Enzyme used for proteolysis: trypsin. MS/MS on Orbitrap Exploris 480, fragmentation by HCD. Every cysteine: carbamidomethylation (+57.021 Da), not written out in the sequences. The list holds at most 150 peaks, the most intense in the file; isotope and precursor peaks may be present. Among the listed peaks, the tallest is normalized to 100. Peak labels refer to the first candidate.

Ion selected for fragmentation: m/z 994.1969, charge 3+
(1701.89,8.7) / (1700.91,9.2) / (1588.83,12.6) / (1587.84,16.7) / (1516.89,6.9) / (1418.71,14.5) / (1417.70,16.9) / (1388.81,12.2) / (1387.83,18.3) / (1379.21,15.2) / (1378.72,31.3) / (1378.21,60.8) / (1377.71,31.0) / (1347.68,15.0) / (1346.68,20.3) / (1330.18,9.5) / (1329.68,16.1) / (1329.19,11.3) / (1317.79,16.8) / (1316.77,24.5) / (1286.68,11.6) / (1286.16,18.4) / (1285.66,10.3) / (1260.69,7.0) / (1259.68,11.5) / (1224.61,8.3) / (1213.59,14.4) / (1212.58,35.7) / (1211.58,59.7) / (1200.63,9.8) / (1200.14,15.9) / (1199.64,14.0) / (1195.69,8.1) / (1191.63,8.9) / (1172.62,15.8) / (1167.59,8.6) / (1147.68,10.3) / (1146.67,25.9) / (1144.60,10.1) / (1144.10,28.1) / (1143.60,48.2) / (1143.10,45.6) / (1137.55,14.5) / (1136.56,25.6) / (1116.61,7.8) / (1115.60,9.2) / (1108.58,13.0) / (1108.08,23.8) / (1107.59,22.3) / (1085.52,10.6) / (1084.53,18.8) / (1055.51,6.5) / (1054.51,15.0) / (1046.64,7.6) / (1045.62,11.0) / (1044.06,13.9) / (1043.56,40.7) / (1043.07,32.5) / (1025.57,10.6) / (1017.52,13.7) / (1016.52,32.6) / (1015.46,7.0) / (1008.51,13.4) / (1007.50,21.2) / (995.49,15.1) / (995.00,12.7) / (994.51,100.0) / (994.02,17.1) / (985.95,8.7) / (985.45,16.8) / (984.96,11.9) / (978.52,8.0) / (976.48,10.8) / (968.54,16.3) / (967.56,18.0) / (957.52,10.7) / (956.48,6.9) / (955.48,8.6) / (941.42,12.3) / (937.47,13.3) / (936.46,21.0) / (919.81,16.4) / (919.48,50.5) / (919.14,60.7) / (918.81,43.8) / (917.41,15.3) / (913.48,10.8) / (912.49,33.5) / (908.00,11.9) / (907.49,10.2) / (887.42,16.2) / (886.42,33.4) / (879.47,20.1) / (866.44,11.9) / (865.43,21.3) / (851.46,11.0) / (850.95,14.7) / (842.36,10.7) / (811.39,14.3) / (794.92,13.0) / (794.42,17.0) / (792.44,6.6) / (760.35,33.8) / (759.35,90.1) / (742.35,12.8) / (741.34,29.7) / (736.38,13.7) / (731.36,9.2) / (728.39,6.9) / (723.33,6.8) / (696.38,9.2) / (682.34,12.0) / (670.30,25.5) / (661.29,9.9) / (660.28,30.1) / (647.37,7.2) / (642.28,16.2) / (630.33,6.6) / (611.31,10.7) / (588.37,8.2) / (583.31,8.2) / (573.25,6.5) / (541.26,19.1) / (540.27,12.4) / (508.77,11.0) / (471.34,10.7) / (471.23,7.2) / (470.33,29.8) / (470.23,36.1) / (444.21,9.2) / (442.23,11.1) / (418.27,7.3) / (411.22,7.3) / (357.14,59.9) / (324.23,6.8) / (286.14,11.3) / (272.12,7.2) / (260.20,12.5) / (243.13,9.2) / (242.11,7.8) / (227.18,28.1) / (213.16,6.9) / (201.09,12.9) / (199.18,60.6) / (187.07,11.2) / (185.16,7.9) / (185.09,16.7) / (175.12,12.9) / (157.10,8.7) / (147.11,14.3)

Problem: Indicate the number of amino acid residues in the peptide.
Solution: Residue count: 30.

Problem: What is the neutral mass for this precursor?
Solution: A neutral mass of 2979.569 Da follows from (m/z − 1.00728) × 3.

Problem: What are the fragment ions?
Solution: y1 +R (175.12), y7 (792.44), y8 +S (879.47), y9 +H (1016.52), y9++ (508.77), y10 +V (1115.60), y11 +G (1172.62), y12++ +S (630.33), y13 +S (1346.68), y14 +A (1417.70), y16 +GL (1587.84), y16++ (794.42), y17 +L (1700.91), y17++ (850.95), y18++ +I (907.49), y21++ +GDV (1043.07), y22++ +E (1107.59), y23++ +A (1143.10), y24++ +I (1199.64), y26++ +GD (1285.66), y27++ +S (1329.19), y28++ +P (1377.71), y28+++ (918.81), b2 +LL (227.18), b3 +P (324.23), b6 +SGD (583.31), b7 +I (696.38), b12 (1167.59), a2 (199.18), internal-PSG (242.11), internal-GDV (272.12), internal-GDI (286.14), internal-PSGD (357.14), internal-PSGDI (470.23), internal-PSGDIA (541.26), internal-PSGDI iso1 (471.23), y16++ iso1 (794.92), y17++ iso1 (851.46), y18++ iso1 (908.00), y28+++ iso1 (919.14), y28+++ iso2 (919.48), y28+++ iso3 (919.81), y9 iso1 (1017.52), y23++ iso1 (1143.60), y23++ iso2 (1144.10), y23++ iso3 (1144.60), y24++ iso1 (1200.14), y24++ iso2 (1200.63), y26++ iso1 (1286.16), y27++ iso1 (1329.68), y27++ iso2 (1330.18), y13 iso1 (1347.68), y28++ iso1 (1378.21), y28++ iso2 (1378.72), y28++ iso3 (1379.21), y14 iso1 (1418.71)

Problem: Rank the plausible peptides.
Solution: LLPSGDIAEGDVILGLASSGVHSNGFSLVR
Assignment confidence: very strong
Alternative assignments: none found
Probable second peptide in the scan: VIASTQAGLTSSVLAAVSALK/2 at m/z 994.08, with y1 (147.11), b2 (213.16), y2 (260.20), y4 (418.27), y6 (588.37), b8 (728.39), y11 (1045.62), y12 (1146.67)